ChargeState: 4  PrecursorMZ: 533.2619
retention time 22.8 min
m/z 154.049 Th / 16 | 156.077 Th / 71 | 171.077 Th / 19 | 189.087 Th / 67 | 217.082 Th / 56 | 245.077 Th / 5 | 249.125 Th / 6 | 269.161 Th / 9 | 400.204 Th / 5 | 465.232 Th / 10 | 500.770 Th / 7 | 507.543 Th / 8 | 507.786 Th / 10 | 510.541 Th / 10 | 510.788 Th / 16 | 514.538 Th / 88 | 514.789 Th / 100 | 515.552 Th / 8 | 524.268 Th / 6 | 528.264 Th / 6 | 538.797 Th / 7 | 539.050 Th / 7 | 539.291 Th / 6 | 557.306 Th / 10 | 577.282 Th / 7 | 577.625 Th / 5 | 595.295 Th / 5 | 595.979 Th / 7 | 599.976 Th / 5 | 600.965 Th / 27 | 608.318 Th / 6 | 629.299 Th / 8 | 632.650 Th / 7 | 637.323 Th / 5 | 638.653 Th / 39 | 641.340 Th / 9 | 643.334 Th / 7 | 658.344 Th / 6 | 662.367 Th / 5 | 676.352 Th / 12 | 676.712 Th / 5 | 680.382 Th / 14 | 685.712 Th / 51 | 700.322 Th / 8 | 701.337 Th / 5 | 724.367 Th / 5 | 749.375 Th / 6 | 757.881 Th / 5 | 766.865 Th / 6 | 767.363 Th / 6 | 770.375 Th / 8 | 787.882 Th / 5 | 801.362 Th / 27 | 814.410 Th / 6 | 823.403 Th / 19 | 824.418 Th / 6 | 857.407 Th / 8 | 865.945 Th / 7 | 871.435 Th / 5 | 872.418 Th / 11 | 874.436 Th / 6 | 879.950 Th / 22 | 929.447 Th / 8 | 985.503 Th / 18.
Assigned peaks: 156.077 -> y1 +H, 269.161 -> y2 +I, 400.204 -> y3 +M, 801.362 -> y7, 929.447 -> y8 +K, 465.232 -> y8^2, 637.323 -> y11^2 +ESK, 577.282 -> y15^3, 600.965 -> y16^3 +A, 638.653 -> y17^3 +L, 217.082 -> b2 +SE, 857.407 -> b8, 577.625 -> b16^3, 724.367 -> b7-18, 189.087 -> a2
Suggested sequence: SELANARDESKKTANDMIH, 0.99
Mods: none
Monoisotopic mass: 2129.0171 Da
Taxon: Homo sapiens
Measured neutral mass: 2129.018 Da
Order not fixed by the main ion series: S1-E2, N5-D8, E9-K11, T13-D16

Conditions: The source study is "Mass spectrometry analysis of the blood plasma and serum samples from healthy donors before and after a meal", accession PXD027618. Organism of origin: Homo sapiens. Healthy donors gave serum before a meal and 3, 5, 7 and 9 h after a meal to follow how microbiota-derived (non-human) peptides in the bloodstream change over time after food intake. Serum peptidomes were searched against a combined human and human-microbiota protein database. Experimental condition: material: blood serum; clinical group: healthy; extract: endogenous peptides (below 10 kDa ultrafiltrate, C18 desalted). No digest: the peptides were measured without adding a protease. Source instrument: Q Exactive HF.